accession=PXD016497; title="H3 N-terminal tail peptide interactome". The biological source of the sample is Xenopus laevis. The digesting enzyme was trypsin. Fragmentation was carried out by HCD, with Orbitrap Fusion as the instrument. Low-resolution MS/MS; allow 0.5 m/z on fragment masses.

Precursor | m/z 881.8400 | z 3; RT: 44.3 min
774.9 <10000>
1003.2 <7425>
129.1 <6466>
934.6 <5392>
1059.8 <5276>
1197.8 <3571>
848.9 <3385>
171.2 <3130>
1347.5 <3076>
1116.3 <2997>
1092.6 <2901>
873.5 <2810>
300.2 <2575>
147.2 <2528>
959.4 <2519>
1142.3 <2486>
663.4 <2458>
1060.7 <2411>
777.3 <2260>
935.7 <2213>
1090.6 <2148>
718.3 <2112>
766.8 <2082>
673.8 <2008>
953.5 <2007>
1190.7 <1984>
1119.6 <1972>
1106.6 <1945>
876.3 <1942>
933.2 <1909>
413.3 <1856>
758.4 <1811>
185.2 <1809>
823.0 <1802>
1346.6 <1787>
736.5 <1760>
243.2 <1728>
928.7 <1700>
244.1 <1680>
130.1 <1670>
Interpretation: VAELILHGQEVEKPVKDQAVVLTK, firm, 99%
Mods: none; Theoretical neutral mass: 2642.5007 Da; Error: -1.0 ppm; Bond coverage: 15 of 23; Source protein: protein NOXP20 isoform X1 (fam114a1.L, A0A1L8HTP8); Species: Xenopus laevis; Order not fixed by the main ion series: G8-E10, V11-E12, P14-K16, Q18-V20, L22-T23
Fragment matches: 129.1 y(1)-H2O, 147.2 y(1), 171.2 b(2), 300.2 b(3), 413.3 b(4), 663.4 y(12)^2+, 758.4 y(7), 777.3 y(14)^2+, 848.9 y(23)^3+, 873.5 y(8), 934.6 y(17)^2+, 1003.2 y(18)^2+, 1059.8 y(19)^2+, 1090.6 b(10), 1092.6 b(20)^2+, 1116.3 y(20)^2+, 1142.3 b(21)^2+, 1197.8 y(11)